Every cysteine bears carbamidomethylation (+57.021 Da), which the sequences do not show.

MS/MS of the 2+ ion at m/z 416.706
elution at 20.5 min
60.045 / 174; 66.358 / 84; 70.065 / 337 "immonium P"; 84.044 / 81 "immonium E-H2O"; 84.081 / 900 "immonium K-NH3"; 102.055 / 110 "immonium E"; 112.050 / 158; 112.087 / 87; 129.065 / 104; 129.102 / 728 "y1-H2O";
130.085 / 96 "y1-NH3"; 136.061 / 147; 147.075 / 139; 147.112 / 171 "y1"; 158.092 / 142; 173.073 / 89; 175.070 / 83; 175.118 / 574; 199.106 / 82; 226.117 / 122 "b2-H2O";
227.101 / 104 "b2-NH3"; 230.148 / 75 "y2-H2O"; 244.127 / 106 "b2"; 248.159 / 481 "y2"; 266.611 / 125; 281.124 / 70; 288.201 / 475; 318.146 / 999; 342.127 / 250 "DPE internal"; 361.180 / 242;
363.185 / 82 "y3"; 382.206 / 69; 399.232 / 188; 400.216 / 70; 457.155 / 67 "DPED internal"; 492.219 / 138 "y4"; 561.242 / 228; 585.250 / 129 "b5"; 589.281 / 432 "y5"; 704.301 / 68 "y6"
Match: KDPEDTK
Est. probability: 0.99
Theoretical neutral mass: 831.3974 Da
Matched intensity: 51%
Source protein: Brain enriched myelin associated protein 1 (Bcas1, A0ABK0LVS3)
Position in protein: 259-265
Residues the ladder does not order: none

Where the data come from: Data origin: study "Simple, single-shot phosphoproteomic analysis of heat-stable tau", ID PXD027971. Species listed for the study: Macaca mulatta and Rattus norvegicus. Digestion: trypsin. The instrument used was Q Exactive.